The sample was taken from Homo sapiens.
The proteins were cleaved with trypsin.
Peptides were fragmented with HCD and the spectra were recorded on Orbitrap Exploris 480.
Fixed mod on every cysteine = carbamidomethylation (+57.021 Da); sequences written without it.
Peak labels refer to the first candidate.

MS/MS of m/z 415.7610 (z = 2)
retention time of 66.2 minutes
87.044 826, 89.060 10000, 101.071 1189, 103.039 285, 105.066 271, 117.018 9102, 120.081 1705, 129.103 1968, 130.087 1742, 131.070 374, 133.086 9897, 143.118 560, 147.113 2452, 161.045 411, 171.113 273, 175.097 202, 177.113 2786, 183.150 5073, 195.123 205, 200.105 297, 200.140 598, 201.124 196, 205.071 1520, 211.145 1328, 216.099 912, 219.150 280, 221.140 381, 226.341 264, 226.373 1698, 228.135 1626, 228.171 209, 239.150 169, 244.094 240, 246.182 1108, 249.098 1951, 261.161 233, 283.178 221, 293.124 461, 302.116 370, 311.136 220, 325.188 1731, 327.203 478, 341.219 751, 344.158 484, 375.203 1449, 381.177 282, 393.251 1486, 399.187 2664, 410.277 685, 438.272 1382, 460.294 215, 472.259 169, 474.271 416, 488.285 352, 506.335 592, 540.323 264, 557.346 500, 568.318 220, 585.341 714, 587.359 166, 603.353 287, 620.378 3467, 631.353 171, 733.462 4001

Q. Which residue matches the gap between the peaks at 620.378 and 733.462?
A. Difference 113.084, in line with leucine or isoleucine (L/I) (residue mass 113.084).

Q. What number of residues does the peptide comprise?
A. 7 residues in total.

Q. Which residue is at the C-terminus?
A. Lysine [K].

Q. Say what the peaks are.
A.
- 183.15: a2
- 733.46: y6
- 620.38: y5
- 147.11: y1
- 129.10: y1-H2O
- 130.09: y1-NH3
- 325.19: b3
- 120.08: Imm-F
- 393.25: y3
- 375.20: internal NIF
- 438.27: b4
- 211.15: b2
- 246.18: y2
- 341.22: internal LNI
- 585.34: b5
- 410.28: a4
- 506.34: y4
- 557.35: a5
- 474.27: internal NIFV
- 488.29: internal LNIF
- 603.35: y5-NH3
- 568.32: b5-NH3
- 228.17: y2-H2O

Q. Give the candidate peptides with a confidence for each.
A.
1. PLNIFVK (very high)